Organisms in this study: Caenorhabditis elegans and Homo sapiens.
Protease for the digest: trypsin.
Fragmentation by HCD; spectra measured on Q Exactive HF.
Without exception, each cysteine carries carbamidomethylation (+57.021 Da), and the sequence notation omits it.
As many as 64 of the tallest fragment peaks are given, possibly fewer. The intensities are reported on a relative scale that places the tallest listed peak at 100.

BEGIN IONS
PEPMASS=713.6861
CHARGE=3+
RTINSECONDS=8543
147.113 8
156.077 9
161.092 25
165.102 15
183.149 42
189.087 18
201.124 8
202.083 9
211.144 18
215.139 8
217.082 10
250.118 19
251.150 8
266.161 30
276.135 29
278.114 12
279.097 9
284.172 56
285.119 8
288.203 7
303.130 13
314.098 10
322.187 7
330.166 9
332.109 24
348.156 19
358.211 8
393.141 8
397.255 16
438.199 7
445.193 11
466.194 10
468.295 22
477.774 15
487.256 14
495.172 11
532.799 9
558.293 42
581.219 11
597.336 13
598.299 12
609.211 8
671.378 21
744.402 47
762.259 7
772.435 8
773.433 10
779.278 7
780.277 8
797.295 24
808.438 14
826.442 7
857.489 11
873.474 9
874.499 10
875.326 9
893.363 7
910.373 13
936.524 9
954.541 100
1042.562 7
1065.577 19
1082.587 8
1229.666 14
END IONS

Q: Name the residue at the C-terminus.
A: Lysine, i.e. K.

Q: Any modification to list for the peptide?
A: None to report.

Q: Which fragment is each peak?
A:
* 147.113 = y1
* 161.092 = a2
* 183.149 = int(PI-28)
* 189.087 = b2
* 202.083 = int(SN)
* 211.144 = int(PI)
* 217.082 = int(DT)
* 250.118 = int(NY-28)
* 251.150 = int(IH)
* 266.161 = y2-18
* 276.135 = int(FQ)
* 278.114 = int(NY)
* 279.097 = int(YD)
* 284.172 = y2
* 285.119 = b3-18
* 303.130 = b3
* 314.098 = int(DTD-18)
* 322.187 = int(AIH)
* 330.166 = int(TDI)
* 332.109 = int(DTD)
* 348.156 = int(FEA)
* 358.211 = int(PIF)
* 393.141 = int(NYD)
* 397.255 = y3
* 438.199 = a4
* 445.193 = int(DTDI)
* 466.194 = b4
* 468.295 = y4
* 477.774 = y8^2
* 487.256 = int(PIFE)
* 495.172 = int(YDTD)
* 532.799 = y9-18^2
* 558.293 = int(PIFEA)
* 581.219 = b5
* 597.336 = y5
* 671.378 = int(PIFEAI)
* 744.402 = y6
* 779.278 = b7-18
* 797.295 = b7
* 857.489 = y7
* 910.373 = b8
* 936.524 = y8-18
* 954.541 = y8
* 1065.577 = y9-17
* 1229.666 = y10

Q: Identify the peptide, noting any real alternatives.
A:
1. TSNYDTDIFQPIFEAIHK	99%

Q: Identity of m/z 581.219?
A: The peak at m/z 581.219 comes from b5, that is, the first 5 residues (TSNYD), charge 1+.

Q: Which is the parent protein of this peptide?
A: Alanine--tRNA ligase, cytoplasmic (aars-2, O01541, Caenorhabditis elegans), residues 255 to 272.

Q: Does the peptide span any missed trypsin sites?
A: None.